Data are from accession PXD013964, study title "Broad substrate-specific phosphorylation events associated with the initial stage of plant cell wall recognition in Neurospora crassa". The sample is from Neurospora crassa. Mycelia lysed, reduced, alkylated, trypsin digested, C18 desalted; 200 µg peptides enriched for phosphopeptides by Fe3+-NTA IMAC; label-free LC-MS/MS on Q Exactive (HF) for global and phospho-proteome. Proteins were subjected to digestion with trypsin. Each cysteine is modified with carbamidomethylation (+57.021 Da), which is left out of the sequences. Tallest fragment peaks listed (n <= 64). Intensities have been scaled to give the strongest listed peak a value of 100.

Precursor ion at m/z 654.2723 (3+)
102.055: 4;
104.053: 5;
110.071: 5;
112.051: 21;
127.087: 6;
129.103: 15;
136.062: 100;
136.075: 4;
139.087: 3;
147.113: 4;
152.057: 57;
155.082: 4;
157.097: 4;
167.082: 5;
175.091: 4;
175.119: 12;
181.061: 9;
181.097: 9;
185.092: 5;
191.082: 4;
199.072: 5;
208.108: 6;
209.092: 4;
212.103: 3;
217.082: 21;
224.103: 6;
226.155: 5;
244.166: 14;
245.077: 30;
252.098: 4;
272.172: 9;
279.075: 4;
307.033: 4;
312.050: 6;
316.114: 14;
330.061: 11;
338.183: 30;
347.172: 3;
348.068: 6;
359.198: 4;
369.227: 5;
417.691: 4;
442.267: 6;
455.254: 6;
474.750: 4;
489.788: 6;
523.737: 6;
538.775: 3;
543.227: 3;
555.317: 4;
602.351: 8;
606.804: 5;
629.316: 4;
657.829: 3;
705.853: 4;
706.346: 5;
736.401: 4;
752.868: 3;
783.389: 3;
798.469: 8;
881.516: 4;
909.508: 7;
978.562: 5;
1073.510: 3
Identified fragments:
| m/z | ion |
|---|---|
| 147.11 | y1 |
| 244.17 | y2 |
| 602.35 | y5 |
| 798.47 | y7 |
| 538.78 | y9 2+ |
| 245.08 | b2 |
| 316.11 | b3 |
| 129.10 | y1-H2O |
| 226.16 | y2-H2O |
| 881.52 | y8-H3PO4 |
| 978.56 | y9-H3PO4 |
| 489.79 | y9-H3PO4 2+ |
| 217.08 | a2 |
| 555.32 | internal PVTEK |
| 102.06 | imm. E |
| 104.05 | imm. M |
Rank 1: DEAMES[+79.9663]AAPT[+79.9663]PVTEKPK
Confidence in the match: firm, 99%
Formula: C76H127N19O35P2S
Mass error: +0.7 ppm
Cleavages seen: 7 of 16
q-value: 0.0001
Protein match: Nucleoporin Nup159/Nup146 N-terminal domain-containing protein (NCU08604, Q7SDF8)
Residues: 703-719
Neutral mass: 1959.795 Da
Residues whose order the peaks leave open: D1-E2, M4-A8, P9-T10, P11-V12, T13-K15